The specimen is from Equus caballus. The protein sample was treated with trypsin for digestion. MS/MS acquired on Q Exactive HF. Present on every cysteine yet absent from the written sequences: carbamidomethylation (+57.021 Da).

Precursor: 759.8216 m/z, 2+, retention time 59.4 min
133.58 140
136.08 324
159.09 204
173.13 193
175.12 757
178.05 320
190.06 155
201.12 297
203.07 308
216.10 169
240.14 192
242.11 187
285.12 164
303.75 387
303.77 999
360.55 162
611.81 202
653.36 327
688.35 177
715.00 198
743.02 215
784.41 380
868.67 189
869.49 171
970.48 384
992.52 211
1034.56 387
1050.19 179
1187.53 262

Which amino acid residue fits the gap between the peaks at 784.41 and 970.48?
The residue matching the gap of 186.07 is tryptophan (W), residue mass 186.08.

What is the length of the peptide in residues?
Its length is 12 residues.

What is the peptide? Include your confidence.
DSEGCWMTYTLR, probability 0.99

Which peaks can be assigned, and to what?
136.08 immonium Y, 159.09 immonium W, 175.12 y1, 203.07 b2, 653.36 y5, 784.41 y6, 970.48 y7, 1187.53 y9

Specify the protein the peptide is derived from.
Integrin beta (ITGB2, A0A5F5PT22), residues 768 to 779.

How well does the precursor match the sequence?
The error is +0.5 ppm, given a calculated m/z of 759.8212.

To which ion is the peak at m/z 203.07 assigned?
The m/z 203.07 peak is b2, meaning the first 2 residues (DS), charge 1+.

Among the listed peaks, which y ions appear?
y1, y5, y6, y7 and y9.